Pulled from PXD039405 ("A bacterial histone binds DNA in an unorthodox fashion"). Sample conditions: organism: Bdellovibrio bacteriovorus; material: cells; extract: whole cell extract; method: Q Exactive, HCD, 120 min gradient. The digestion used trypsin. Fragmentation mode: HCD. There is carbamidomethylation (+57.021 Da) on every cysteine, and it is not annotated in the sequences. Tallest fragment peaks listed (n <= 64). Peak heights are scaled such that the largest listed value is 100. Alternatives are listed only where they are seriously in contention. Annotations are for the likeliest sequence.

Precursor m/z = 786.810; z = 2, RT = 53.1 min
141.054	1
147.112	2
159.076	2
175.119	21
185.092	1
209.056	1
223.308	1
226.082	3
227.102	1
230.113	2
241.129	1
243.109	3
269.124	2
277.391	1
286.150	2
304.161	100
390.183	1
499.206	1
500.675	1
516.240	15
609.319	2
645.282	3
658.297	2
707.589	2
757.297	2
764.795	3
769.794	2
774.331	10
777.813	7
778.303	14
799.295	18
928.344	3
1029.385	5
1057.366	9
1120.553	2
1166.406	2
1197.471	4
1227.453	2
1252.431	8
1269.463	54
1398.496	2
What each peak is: 159.08: int TG; 175.12: y1; 226.08: b2-NH3; 227.10: int EP; 243.11: b2; 286.15: y2-H2O; 304.16: y2; 390.18: b3; 499.21: y4-NH3; 516.24: y4; 645.28: y5; 757.30: y6-NH3; 774.33: y6; 777.81: p-H2O++; 778.30: p-NH3++; 799.30: b7; 928.34: b8; 1029.39: a9; 1057.37: b9; 1166.41: y10-NH3; 1252.43: b11-NH3; 1269.46: b11; 1398.50: b12
Top candidate: NQFTGNDEEPDER and a sodium ion in place of a proton (+21.982 Da), position not fixed by the fragments
Posterior probability: 90%
Also possible: nothing close
Precursor neutral mass: 1571.605 Da